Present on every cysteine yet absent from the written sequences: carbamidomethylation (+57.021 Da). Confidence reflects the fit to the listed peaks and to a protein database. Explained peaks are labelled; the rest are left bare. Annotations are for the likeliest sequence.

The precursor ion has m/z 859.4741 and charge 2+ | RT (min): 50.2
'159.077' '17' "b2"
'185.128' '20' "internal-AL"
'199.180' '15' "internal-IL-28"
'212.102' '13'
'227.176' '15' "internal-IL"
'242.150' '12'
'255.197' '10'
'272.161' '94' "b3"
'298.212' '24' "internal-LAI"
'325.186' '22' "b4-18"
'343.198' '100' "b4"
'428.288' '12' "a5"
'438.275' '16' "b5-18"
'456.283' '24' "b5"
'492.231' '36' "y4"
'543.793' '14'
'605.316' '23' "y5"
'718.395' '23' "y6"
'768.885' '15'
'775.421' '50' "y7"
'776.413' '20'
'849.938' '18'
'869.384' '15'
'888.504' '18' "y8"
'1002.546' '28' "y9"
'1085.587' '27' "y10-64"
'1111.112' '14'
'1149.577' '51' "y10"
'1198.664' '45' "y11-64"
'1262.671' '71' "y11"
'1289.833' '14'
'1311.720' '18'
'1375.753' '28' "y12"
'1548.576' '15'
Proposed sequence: SALAILM(ox)NLGLIEESK, probability 99%
Theoretical neutral mass: 1716.9332 Da
Precursor error: +0.3 ppm
Matched intensity: 81%
Backbone bonds with an ion: 11 of 15
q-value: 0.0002
Stretches of unproven order: S1-A2, E13-K16

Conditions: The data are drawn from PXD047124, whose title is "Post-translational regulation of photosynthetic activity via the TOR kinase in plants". Species: Nicotiana benthamiana. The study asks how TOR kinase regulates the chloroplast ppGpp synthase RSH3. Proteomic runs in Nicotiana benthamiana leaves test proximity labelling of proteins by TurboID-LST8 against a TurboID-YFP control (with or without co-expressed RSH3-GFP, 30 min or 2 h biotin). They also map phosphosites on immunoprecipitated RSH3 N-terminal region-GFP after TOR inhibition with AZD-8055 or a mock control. Conditions of this sample: material: leaf; treatment: biotin labelling; extract: streptavidin enrichment of biotinylated proteins. Digestion was done with trypsin. Fragment spectra were generated by HCD and measured on Q Exactive.